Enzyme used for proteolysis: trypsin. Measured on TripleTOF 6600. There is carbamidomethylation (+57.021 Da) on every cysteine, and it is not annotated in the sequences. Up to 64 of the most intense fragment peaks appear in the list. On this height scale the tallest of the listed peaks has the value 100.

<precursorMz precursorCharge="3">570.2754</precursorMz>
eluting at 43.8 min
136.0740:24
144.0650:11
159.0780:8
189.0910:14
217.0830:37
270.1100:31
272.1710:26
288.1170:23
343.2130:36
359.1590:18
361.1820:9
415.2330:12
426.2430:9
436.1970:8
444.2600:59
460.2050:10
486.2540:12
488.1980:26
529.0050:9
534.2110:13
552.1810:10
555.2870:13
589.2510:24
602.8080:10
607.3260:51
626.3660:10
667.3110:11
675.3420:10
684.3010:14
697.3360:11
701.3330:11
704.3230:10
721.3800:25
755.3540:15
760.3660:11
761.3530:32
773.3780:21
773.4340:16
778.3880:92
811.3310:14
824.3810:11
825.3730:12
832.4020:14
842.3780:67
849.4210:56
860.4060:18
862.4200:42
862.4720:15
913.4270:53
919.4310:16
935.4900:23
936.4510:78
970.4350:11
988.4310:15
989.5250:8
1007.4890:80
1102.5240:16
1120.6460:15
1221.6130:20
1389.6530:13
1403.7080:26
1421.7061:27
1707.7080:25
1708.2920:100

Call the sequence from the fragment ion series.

The precursor appears at m/z 570.2754 with charge 3+; its neutral mass is 1707.804 Da.

y series read C-terminus first; origin at water plus a proton (19.018):
y2 272.1710: +253.1532 = a gap that fits P + R (order open)
y3 343.2130: +71.0420 = A
y4 444.2600: +101.0470 = T
y5 607.3260: +163.0660 = Y
y7 778.3880: +171.0620 = a gap that fits G + N (order open)
y8 849.4210: +71.0330 = A
y9 936.4510: +87.0300 = S
y10 1007.4890: +71.0380 = A
y12 1221.6130: +214.1240 = a gap that fits L/I + T (order open)
y14 1421.7061: +200.0931 = a gap that fits A + E (order open)
Subtracting the last y ion from MH+: 287.11 = a gap of unknown composition

Stepping through the b ions from the N-terminus, beginning from a proton (1.007):
b2 217.0830: +216.0757 = a gap that fits D + T, or E + S (order open)
b3 288.1170: +71.0340 = A
b4 359.1590: +71.0420 = A
b5 488.1980: +129.0390 = E
b6 589.2510: +101.0530 = T
b8 773.3780: +184.1270 = a gap that fits A + L/I (order open)
b9 860.4060: +87.0280 = S

Across the two ladders, b 589.2510 to the complement of y 1007.4890: 113.08 = L/I

That gives <216.0757>AAETLASA<171.0620>YTA<253.1532>; these steps do not settle the rest. L stands for leucine or isoleucine, which have the same mass.

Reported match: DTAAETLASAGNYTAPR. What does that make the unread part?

DT weighs 216.075, for the gap of 216.0757.
GN weighs 171.064, for the gap of 171.0620.
PR weighs 253.154, for the gap of 253.1532.
Whole peptide: calculated 1707.806 Da, measured 1707.804.

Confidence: 99%
Marked peaks:
136.0740  Imm-Y
159.0780  int(AS)
217.0830  b2
270.1100  b3-H2O
272.1710  y2
288.1170  b3
343.2130  y3
359.1590  b4
361.1820  y6++
426.2430  y4-H2O
444.2600  y4
460.2050  a5
488.1980  b5
589.2510  b6
602.8080  y12-NH3++
607.3260  y5
667.3110  y13-NH3++
704.3230  y6-NH3
755.3540  b8-H2O
760.3660  y7-H2O
761.3530  y7-NH3
773.3780  b8
778.3880  y7
832.4020  y8-NH3
842.3780  b9-H2O
849.4210  y8
860.4060  b9
913.4270  b10-H2O
919.4310  y9-NH3
936.4510  y9
970.4350  b11-H2O
1007.4890  y10
1221.6130  y12
1403.7080  y14-H2O
1421.7061  y14